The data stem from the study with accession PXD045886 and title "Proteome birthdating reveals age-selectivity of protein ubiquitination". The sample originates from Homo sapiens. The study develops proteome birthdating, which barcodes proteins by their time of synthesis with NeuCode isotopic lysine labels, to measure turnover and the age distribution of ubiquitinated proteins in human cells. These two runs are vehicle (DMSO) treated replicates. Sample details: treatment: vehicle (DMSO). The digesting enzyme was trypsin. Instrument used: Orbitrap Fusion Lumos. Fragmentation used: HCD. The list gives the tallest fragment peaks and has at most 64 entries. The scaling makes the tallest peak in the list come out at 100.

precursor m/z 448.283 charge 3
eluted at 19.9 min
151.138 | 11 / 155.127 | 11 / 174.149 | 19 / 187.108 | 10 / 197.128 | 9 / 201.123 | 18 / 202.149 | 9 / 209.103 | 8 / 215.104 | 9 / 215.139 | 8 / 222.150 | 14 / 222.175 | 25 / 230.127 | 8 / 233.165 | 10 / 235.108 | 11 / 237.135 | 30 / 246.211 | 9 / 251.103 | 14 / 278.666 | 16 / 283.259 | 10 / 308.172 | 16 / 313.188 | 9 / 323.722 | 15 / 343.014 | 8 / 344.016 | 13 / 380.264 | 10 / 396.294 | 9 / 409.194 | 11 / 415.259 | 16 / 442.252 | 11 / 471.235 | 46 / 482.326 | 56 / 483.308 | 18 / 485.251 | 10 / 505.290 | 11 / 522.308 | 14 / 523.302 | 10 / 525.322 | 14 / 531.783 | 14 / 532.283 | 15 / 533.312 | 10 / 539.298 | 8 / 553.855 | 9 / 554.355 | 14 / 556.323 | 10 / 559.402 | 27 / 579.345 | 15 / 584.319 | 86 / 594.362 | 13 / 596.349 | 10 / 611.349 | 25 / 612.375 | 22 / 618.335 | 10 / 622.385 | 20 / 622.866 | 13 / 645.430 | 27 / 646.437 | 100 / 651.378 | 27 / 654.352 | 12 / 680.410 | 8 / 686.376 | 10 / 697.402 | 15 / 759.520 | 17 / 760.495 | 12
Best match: VHAYIISYLK(+4)K(+4) (almost certain, 99%)
Modified residues: a SILAC label on K10 and a SILAC label on K11; Elemental formula: C65H95[2H]8N15O15; Bonds covered: 9 of 10; Precursor neutral mass: 1341.827 Da; Order not shown by the fragments: Y8-L9
Labelled peaks:
y1: 151.138
b2: 237.135
y2: 283.259
b3: 308.172
y5 2+: 323.722
y6 2+: 380.264
y10 3+: 415.259
b4: 471.235
internal-HAYI: 485.251
y9 2+: 553.855
a5: 556.323
y4: 559.402
b5: 584.319
y10 2+: 622.385
y5: 646.437
b6: 697.402
y6: 759.520